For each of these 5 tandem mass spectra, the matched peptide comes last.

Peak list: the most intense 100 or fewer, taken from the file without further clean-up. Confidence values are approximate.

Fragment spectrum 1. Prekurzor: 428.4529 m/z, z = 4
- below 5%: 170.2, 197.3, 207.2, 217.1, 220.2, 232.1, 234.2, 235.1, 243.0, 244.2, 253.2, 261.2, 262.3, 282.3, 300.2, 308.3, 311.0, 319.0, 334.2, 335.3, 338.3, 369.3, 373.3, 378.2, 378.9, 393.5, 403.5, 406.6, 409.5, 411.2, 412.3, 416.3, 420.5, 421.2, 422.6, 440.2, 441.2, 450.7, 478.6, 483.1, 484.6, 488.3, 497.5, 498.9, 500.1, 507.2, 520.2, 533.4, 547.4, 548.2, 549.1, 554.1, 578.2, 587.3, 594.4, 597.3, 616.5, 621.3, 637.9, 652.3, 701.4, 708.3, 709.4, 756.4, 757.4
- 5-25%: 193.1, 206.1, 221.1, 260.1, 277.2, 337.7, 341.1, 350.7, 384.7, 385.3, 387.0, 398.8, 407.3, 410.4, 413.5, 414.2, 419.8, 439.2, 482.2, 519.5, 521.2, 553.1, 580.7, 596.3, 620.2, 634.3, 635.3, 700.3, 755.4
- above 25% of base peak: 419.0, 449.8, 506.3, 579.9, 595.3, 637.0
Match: HDSVNFIC[Carbamidomethyl]DHPEIK
Conf.: 99%
PTMs: carbamidomethylation on C8; Theoretical neutral mass: 1709.7832 Da; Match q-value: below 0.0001
Labelled peaks:
mz,ion
260.1,y2
350.7,b6²⁺
387.0,y9³⁺
439.2,b4
440.2,b4 isotope
449.8,y7²⁺
506.3,y8²⁺
553.1,b5
554.1,b5 isotope
579.9,y9²⁺
637.0,y10²⁺
700.3,b6
701.4,b6 isotope

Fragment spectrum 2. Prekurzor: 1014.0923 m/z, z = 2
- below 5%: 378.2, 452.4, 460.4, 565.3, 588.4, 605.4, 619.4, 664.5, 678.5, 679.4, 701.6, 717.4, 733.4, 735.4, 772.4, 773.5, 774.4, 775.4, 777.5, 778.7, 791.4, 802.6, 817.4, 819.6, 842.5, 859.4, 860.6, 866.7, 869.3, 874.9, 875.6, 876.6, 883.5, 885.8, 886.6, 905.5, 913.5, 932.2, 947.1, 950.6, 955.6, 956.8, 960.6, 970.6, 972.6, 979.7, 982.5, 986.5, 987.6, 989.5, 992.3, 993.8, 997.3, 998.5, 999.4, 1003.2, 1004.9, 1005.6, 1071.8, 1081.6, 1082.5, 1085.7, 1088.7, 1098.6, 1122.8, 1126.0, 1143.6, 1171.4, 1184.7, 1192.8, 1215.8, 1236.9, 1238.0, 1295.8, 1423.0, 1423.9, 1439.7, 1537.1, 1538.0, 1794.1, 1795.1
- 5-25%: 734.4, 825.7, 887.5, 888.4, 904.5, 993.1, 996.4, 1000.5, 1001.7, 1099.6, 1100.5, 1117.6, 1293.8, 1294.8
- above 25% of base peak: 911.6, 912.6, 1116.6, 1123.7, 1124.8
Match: DYVLNEGILVPLLQLLSK
Conf.: 99%
PTMs: none; Theoretical neutral mass: 2026.1714 Da; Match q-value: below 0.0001
Labelled peaks:
mz,ion
378.2,b3
588.4,y5
701.6,y6
717.4,b6-NH3
734.4,b6
735.4,b6 isotope
774.4,b7-NH3
775.4,b7-NH3 isotope
791.4,b7
825.7,y15²⁺
887.5,b8-NH3
888.4,b8-NH3 isotope
904.5,b8
905.5,b8 isotope
911.6,y8
912.6,y8 isotope
1000.5,b9-NH3
1001.7,b9-NH3 isotope
1098.6,b10-H2O
1099.6,b10-NH3
1100.5,b10-NH3 isotope
1116.6,b10
1117.6,b10 isotope
1123.7,y10
1124.8,y10 isotope
1236.9,y11
1293.8,y12
1294.8,y12 isotope
1423.0,y13
1423.9,y13 isotope
1537.1,y14
1538.0,y14 isotope
1794.1,b16
1795.1,b16 isotope

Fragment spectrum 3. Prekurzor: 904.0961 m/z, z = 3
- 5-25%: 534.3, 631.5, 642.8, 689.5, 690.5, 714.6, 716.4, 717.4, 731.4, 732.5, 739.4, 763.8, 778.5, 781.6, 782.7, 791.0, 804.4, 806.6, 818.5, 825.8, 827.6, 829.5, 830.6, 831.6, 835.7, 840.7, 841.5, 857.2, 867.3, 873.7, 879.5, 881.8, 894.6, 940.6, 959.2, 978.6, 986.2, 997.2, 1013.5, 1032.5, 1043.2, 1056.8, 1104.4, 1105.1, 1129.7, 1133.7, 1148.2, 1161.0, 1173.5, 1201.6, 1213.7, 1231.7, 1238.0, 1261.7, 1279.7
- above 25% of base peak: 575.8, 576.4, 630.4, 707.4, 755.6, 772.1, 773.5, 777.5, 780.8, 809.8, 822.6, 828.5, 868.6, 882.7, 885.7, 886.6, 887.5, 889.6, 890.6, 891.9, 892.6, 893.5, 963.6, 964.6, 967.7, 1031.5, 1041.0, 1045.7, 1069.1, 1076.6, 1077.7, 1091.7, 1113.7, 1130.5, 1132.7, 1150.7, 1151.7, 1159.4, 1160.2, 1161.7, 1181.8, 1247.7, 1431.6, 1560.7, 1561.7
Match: GDGQM[Oxidation]YAYEVATEEPYLFPLATTK
Conf.: 90%
PTMs: oxidation on M5; Theoretical neutral mass: 2709.2520 Da; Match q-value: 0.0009
Labelled peaks:
mz,ion
630.4,y6
631.5,y6 isotope
707.4,b13-H2O²⁺
716.4,b13²⁺
755.6,y13²⁺
772.1,b14-H2O²⁺
777.5,y7
778.5,y7 isotope
780.8,b14²⁺
791.0,y14²⁺
840.7,y15²⁺
890.6,y8
967.7,b17²⁺
1031.5,b9
1032.5,b9 isotope
1041.0,b18²⁺
1130.5,b10
1150.7,y10
1151.7,y10 isotope
1181.8,b21²⁺
1261.7,y11-H2O
1279.7,y11
1431.6,b13
1560.7,b14
1561.7,b14 isotope

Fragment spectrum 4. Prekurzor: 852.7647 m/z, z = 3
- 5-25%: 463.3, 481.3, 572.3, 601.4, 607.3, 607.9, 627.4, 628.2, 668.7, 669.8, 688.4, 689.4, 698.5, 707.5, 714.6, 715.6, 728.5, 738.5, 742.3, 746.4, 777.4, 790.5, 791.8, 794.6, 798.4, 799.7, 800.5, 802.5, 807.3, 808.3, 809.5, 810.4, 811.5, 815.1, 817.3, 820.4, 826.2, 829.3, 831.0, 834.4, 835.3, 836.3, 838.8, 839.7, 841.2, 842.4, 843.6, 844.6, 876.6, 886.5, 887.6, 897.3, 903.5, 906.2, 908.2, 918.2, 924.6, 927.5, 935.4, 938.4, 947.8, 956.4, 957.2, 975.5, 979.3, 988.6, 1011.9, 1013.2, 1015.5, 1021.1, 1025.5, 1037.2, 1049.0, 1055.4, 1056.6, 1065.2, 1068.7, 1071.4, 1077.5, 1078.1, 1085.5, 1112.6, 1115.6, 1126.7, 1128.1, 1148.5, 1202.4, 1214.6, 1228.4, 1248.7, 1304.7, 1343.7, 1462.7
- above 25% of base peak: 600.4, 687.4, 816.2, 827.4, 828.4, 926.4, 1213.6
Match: ESSVLETVPSVNTPTEAQSPLQSR
Conf.: 99%
PTMs: none; Theoretical neutral mass: 2555.2715 Da; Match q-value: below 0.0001
Labelled peaks:
mz,ion
600.4,y5
601.4,y5 isotope
627.4,b6-H2O
687.4,y6
746.4,b7
798.4,y7-NH3
808.3,y15²⁺
886.5,y8
887.6,y8 isotope
906.2,y17²⁺
924.6,b9-H2O
979.3,b19²⁺
1015.5,y9
1021.1,y19²⁺
1077.5,y20²⁺
1213.6,y11
1214.6,y11 isotope
1343.7,b13

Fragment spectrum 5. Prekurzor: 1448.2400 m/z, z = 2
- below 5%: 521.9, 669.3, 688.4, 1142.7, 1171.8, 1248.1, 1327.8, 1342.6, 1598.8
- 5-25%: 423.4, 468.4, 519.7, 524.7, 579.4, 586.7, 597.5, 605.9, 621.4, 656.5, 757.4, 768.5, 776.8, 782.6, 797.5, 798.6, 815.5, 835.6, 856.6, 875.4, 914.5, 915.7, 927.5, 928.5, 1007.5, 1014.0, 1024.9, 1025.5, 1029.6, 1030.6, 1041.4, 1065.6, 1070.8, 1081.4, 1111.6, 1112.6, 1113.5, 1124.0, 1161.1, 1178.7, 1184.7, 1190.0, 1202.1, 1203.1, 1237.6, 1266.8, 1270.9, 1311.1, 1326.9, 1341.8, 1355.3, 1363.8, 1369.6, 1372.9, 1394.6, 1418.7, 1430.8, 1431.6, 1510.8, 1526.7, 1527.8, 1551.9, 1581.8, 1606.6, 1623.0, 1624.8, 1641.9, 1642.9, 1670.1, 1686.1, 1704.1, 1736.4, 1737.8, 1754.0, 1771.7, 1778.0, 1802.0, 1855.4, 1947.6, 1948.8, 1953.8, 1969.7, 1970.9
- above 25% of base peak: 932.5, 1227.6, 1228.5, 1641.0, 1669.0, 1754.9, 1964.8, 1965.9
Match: AVSLALTEFPILNSIVDANC[Carbamidomethyl]ENITYK
Conf.: 90%
PTMs: carbamidomethylation on C20; Theoretical neutral mass: 2894.4736 Da; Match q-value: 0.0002
Labelled peaks:
mz,ion
621.4,y5-NH3
656.5,b7
757.4,a8
914.5,b9-H2O
915.7,b9-H2O isotope
927.5,y7
932.5,b9
1029.6,b10
1030.6,b10 isotope
1041.4,y8
1112.6,y9
1113.5,y9 isotope
1142.7,b11
1227.6,y10
1228.5,y10 isotope
1326.9,y11
1327.8,y11 isotope
1341.8,a13
1526.7,y13
1527.8,y13 isotope
1551.9,b15-H2O
1641.0,y14 or a16
1669.0,b16
1670.1,b16 isotope
1754.0,y15

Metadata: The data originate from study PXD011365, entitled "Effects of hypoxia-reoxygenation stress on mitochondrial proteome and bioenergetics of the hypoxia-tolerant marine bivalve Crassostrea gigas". This one is from Magallana gigas. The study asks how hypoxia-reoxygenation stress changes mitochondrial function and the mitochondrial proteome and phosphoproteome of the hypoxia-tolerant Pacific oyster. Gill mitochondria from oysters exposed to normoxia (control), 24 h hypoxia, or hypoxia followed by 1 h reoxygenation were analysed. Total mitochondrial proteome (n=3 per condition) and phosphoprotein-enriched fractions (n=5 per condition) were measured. The proteins were cleaved with trypsin. Fragment m/z values are accurate only to about 0.5.